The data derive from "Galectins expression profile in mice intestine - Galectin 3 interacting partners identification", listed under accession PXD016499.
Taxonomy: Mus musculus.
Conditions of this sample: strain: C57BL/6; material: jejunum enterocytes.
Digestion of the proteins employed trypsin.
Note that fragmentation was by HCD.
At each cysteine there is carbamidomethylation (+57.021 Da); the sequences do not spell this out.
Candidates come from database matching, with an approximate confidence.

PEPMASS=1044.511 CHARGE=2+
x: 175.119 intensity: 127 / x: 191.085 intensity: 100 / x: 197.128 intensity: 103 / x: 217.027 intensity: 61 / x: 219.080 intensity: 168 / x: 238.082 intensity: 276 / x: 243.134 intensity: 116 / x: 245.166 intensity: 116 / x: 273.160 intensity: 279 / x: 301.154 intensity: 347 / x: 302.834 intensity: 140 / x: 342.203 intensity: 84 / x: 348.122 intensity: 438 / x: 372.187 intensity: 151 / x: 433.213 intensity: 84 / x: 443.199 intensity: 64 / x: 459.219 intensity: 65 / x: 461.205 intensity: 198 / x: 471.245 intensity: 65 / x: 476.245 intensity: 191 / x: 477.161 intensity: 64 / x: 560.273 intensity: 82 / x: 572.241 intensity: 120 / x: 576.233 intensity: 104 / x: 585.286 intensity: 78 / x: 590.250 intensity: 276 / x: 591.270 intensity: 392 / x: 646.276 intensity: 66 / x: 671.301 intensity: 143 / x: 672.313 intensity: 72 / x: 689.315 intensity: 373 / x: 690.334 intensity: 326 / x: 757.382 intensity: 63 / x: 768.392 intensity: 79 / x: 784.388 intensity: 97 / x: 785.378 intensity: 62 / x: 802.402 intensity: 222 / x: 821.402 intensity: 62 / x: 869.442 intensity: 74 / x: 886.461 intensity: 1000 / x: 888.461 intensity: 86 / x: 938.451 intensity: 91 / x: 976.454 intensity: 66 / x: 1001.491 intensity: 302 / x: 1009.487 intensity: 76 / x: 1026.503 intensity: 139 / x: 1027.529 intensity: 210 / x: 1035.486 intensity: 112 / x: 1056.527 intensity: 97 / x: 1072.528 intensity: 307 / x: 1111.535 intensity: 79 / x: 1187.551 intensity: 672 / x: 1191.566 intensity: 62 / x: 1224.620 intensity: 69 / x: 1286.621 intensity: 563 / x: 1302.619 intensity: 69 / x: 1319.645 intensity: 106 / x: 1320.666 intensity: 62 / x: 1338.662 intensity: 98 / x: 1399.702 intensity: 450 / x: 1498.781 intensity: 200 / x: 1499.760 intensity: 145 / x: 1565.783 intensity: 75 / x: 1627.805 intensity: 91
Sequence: SMEIEVLVDADPVVDNSQK
Confidence: 99%
Modified residues: none
Formula: C88H146N22O34S
Calculated mass: 2087.0093 Da
Cleavages seen: 13 of 18
Protein's organism: Mus musculus
Identified fragments:
mz,ion
191.085,a2
197.128,int. PV
219.080,b2
243.134,int. EI
342.203,int. IEV
348.122,b3
433.213,a4
443.199,b4-H2O
459.219,y4-NH3
461.205,b4
471.245,int. EIEV
476.245,y4
572.241,b5-H2O
590.250,b5
591.270,y5
671.301,b6-H2O
689.315,b6
690.334,y6
784.388,b7-H2O
802.402,b7
869.442,y8-NH3
886.461,y8
1001.491,y9
1072.528,y10
1187.551,y11
1286.621,y12
1399.702,y13
1498.781,y14
1627.805,y15